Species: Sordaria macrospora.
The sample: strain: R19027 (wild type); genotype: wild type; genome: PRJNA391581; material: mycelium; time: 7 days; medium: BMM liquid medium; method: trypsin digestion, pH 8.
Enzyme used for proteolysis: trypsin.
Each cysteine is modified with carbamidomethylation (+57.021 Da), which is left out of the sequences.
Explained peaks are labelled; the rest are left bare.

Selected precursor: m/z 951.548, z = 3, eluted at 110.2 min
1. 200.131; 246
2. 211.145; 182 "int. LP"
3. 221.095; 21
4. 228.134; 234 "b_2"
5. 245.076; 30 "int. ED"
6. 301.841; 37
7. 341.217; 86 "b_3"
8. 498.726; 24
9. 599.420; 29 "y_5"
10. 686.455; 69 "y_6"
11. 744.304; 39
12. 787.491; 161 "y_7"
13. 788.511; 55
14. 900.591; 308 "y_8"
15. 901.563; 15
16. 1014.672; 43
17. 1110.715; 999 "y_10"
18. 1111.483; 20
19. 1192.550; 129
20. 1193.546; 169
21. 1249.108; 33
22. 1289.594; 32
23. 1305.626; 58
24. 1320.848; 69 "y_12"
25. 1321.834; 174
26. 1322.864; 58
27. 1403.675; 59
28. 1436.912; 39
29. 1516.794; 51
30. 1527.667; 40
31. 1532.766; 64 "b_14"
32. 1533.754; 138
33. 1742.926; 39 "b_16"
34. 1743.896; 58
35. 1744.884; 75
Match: NILPLLAHSNNTEDPIPLLTSIVLVR
How sure: probable, 90%
Elemental formula: C129H218N34O38; Intensity explained: 58%; Observed mass: 2851.622 Da; Residues whose order the peaks leave open: N1-I2, P4-D14, P15-I16, P17-L18, I22-R26